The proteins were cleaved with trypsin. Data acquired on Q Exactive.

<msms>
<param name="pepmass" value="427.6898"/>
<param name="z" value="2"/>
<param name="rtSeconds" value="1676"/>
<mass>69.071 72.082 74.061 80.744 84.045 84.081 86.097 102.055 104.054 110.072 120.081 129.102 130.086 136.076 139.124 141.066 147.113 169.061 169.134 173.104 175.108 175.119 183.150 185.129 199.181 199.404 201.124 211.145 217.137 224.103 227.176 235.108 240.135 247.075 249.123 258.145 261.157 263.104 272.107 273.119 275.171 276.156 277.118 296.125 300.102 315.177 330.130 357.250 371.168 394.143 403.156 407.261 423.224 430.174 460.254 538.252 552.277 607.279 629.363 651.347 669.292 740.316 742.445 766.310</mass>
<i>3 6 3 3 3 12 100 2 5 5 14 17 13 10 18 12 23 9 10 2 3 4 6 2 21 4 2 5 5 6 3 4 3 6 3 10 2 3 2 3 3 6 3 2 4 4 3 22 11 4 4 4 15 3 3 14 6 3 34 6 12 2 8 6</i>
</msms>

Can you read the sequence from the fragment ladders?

At charge 2+, a precursor m/z of 427.6898 gives a neutral mass of 853.365 Da.

The y-ion series, read from the C-terminus, with a start of 19.018 (water plus a proton):
y1 147.113: +128.095 = K
y2 276.156: +129.043 = E
y3 423.224: +147.068 = F
y4 538.252: +115.028 = D
y5 669.292: +131.040 = M
MH+ minus the last y ion: 185.08 = a gap, perhaps A + N, or G + Q

Reading, N- to C-terminus: <185.08>MDFEK (unresolved stretches are given as masses).

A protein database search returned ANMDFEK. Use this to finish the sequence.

AN accounts for the 185.08 gap (calc. 185.080).
Whole peptide: calculated 853.364 Da, measured 853.365.

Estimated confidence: high, 99%
What each peak is: 147.113 is y1 | 129.102 is y1-18 | 423.224 is y3 | 120.081 is imm. F | 538.252 is y4 | 130.086 is y1-17 | 84.081 is imm. K-17 | 669.292 is y5 | 258.145 is y2-18 | 169.061 is b2-17 | 276.156 is y2 | 766.310 is y6-17 | 104.054 is imm. M | 394.143 is internal MDF | 300.102 is b3-17 | 84.045 is imm. E-18 | 102.055 is imm. E